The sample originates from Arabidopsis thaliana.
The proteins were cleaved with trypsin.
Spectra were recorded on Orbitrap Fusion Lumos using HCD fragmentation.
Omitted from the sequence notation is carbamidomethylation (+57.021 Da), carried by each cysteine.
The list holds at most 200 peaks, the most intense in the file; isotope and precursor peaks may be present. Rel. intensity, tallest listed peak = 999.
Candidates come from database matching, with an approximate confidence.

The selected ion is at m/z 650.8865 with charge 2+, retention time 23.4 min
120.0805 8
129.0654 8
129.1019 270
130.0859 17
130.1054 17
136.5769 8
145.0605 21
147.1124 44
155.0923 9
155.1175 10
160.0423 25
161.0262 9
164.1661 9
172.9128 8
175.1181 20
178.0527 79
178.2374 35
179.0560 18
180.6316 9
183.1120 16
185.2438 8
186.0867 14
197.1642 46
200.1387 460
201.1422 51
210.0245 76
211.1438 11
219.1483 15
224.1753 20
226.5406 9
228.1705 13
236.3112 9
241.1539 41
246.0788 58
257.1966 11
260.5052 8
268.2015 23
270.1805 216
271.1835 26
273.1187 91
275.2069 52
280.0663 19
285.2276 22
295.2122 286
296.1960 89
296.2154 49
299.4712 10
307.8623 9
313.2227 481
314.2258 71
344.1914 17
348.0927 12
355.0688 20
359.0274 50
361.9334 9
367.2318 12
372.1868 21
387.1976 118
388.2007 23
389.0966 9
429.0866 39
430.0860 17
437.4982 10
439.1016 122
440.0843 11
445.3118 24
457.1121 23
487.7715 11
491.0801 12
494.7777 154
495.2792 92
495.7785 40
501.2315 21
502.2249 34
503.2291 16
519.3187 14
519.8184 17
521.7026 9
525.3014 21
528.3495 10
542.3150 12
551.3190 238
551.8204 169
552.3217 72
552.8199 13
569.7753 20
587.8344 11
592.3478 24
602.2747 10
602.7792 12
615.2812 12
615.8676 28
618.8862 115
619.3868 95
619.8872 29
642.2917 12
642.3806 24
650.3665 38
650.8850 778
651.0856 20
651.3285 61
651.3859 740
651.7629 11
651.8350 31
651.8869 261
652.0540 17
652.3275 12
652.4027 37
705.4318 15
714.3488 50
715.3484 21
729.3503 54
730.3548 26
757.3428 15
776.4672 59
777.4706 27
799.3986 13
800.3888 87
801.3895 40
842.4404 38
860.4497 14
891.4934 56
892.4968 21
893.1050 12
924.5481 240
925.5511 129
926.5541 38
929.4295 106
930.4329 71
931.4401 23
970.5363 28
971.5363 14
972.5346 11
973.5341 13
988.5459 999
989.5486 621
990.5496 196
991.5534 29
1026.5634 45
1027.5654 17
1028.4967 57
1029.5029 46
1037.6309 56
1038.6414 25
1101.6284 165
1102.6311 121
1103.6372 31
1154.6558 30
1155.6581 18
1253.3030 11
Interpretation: AKLPN(deam)AIM(ox)AVKK (prob. 99%)
Modifications: deamidation on N5 and oxidation on M8 | Formula: C58H105N15O16S | Matched intensity: 74% | Cleavages seen: 9 of 11 | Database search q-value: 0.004 | Neutral mass: 1299.758 Da | Order not fixed by the main ion series: A1-K2, A9-V10
Peak identities: 129.1019 -> y1-H2O, 130.0859 -> y1-NH3, 130.1054 -> y1-H2O isotope, 147.1124 -> y1, 183.1120 -> b2-NH3, 200.1387 -> b2, 201.1422 -> b2 isotope, 211.1438 -> LP internal, 228.1705 -> VK internal, 257.1966 -> y2-H2O, 275.2069 -> y2, 285.2276 -> a3, 295.2122 -> b3-H2O, 296.1960 -> b3-NH3, 296.2154 -> b3-H2O isotope, 313.2227 -> b3, 314.2258 -> b3 isotope, 445.3118 -> y4, 494.7777 -> y9^2+, 495.2792 -> y9^2+ isotope, 495.7785 -> y9^2+ 2nd isotope, 519.3187 -> y10-CH4SO^2+, 519.8184 -> y10-CH4SO^2+ isotope, 525.3014 -> b5, 528.3495 -> y5-CH4SO, 551.3190 -> y10^2+, 551.8204 -> y10^2+ isotope, 552.3217 -> y10^2+ 2nd isotope, 552.8199 -> y10^2+ 3rd isotope, 592.3478 -> y5, 615.2812 -> PN(deam)AIM(ox)A internal, 618.8862 -> prec-CH4SO^2+, 619.3868 -> prec-CH4SO^2+ isotope, 619.8872 -> prec-CH4SO^2+ 2nd isotope, 650.8850 -> prec^2+, 651.3859 -> prec^2+ isotope, 651.8869 -> prec^2+ 2nd isotope, 705.4318 -> y6, 776.4672 -> y7, 777.4706 -> y7 isotope, 891.4934 -> y8, 892.4968 -> y8 isotope, 924.5481 -> y9-CH4SO, 925.5511 -> y9-CH4SO isotope, 926.5541 -> y9-CH4SO 2nd isotope, 988.5459 -> y9, 989.5486 -> y9 isotope, 990.5496 -> y9 2nd isotope, 991.5534 -> y9 3rd isotope, 1026.5634 -> b10, 1027.5654 -> b10 isotope, 1037.6309 -> y10-CH4SO, 1038.6414 -> y10-CH4SO isotope, 1101.6284 -> y10, 1102.6311 -> y10 isotope, 1103.6372 -> y10 2nd isotope, 1154.6558 -> b11, 1155.6581 -> b11 isotope